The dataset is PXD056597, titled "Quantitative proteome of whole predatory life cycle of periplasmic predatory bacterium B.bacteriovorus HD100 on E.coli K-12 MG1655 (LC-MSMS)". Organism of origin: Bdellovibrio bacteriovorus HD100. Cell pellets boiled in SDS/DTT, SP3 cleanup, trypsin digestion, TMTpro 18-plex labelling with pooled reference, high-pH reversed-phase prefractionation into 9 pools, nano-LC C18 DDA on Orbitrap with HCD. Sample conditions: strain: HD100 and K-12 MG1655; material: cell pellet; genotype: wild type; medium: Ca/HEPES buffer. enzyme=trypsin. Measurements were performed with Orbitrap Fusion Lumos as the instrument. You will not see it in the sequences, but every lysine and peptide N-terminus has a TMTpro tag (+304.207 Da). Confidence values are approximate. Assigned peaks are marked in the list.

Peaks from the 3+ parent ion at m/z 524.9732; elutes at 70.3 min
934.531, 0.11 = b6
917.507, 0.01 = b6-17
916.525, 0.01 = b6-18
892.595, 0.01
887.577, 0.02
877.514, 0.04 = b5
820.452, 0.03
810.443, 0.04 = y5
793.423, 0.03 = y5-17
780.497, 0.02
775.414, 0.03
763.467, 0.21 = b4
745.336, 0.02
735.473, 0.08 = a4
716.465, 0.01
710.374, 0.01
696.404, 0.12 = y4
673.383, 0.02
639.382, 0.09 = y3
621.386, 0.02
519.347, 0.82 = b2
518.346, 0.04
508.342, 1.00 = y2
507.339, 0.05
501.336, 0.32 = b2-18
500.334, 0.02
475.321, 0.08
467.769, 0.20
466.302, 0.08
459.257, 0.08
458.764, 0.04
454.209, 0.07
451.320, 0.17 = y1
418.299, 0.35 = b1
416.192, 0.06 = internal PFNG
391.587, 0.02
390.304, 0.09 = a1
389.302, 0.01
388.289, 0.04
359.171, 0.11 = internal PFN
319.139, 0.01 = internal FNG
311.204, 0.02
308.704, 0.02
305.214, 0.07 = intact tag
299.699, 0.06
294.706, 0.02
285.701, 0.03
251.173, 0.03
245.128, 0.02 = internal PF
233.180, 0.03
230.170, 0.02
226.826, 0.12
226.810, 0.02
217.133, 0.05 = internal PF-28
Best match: ITPFNGMGK [0.99]
Modified residues: only the fixed ones
Monoisotopic mass: 1571.8991 Da
Mass error: -0.8 ppm
Share of listed intensity explained: 74%
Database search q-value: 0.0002
From protein: Dihydrolipoyl dehydrogenase (lpdA, Q6MJP0)
Taxon: Bdellovibrio bacteriovorus
Stretches of unproven order: P3-F4